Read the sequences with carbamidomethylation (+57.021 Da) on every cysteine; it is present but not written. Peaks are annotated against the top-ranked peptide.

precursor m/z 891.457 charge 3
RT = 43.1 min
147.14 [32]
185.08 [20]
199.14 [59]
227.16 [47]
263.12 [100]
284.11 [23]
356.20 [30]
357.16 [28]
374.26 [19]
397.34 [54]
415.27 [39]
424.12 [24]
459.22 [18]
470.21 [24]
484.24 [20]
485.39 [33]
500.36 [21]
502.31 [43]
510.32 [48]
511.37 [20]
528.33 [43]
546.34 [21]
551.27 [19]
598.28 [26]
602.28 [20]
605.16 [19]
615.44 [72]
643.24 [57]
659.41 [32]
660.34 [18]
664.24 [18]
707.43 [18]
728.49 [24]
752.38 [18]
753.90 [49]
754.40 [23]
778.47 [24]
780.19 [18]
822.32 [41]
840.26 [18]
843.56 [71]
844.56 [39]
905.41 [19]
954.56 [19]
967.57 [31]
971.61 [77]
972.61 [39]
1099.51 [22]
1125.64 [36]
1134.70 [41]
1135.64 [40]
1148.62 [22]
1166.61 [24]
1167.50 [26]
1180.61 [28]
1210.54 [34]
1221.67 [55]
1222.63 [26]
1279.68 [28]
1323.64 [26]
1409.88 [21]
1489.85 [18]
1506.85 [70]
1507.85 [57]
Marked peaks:
m/z 147.14: y1
m/z 199.14: a2
m/z 227.16: b2
m/z 356.20: y3-H2O
m/z 374.26: y3
m/z 415.27: b4
m/z 484.24: y4-H2O
m/z 500.36: a5
m/z 502.31: y4
m/z 510.32: b5-H2O
m/z 511.37: b5-H2O 13C
m/z 528.33: b5
m/z 598.28: y5-NH3
m/z 615.44: y5
m/z 659.41: b6
m/z 660.34: b6 13C
m/z 728.49: y6
m/z 753.90: y13(2+)
m/z 822.32: b7
m/z 843.56: y7
m/z 844.56: y7 13C
m/z 954.56: y8-NH3
m/z 971.61: y8
m/z 972.61: y8 13C
m/z 1134.70: y9
m/z 1148.62: b10-H2O
m/z 1166.61: b10
m/z 1221.67: y10
m/z 1222.63: y10 13C
m/z 1409.88: y12
m/z 1506.85: y13
m/z 1507.85: y13 13C
Hits: {"IITSIMYEQSPSTSYQDILQQVK": "99%"}
Modified residues: none
Chemical formula: C118H190N28O40S
Matched intensity: 58%
Backbone bonds with an ion: 16 of 22
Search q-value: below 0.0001
Protein match: Thymidylate synthase complementing protein ThyX (Nmar_0698, A9A4A5)
Precursor neutral mass: 2671.349 Da
Order not fixed by the main ion series: T3-S4, E8-S10, S12-T13, Q21-V22

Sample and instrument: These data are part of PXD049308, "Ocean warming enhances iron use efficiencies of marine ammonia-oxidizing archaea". This sample is of Nitrosopumilus maritimus SCM1 origin. The sample: strain: SCM1; material: whole cells; medium: trace metal clean medium with 1 mM ammonia. Protein digestion was performed with trypsin. The measurements were made on Orbitrap Fusion. Fragment m/z values are accurate only to about 0.5.